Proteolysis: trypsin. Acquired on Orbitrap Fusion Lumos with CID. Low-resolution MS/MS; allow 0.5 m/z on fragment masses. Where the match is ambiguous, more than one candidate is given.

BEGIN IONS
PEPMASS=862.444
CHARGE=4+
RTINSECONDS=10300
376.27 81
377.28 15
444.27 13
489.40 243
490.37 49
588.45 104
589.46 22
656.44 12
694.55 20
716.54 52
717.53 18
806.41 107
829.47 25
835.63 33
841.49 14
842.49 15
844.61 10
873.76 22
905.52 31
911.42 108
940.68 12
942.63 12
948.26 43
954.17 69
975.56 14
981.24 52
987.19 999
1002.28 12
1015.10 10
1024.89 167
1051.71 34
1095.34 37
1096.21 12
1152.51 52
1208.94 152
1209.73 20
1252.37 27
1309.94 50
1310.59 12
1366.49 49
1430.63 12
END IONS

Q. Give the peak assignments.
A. y1 at 376.27, y2 at 489.40, y3 at 588.45, y4 at 716.54, y5 at 829.47, b6 at 841.49, b17^2+ at 1051.71, b18^2+ at 1095.34, b19^2+ at 1152.51, b20^2+ at 1208.94, b21^2+ at 1252.37, b22^2+ at 1309.94, b23^2+ at 1366.49, b25^3+ at 987.19, y1 iso1 at 377.28, y2 iso1 at 490.37, y3 iso1 at 589.46, y4 iso1 at 717.53

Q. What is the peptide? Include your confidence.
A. [+229.1629]-VVNIEGVDSNMC[+57.0215]C[+57.0215]GTHVSNLSDLQVIK[+229.1629]
Assignment confidence: 0.99
Could also be: none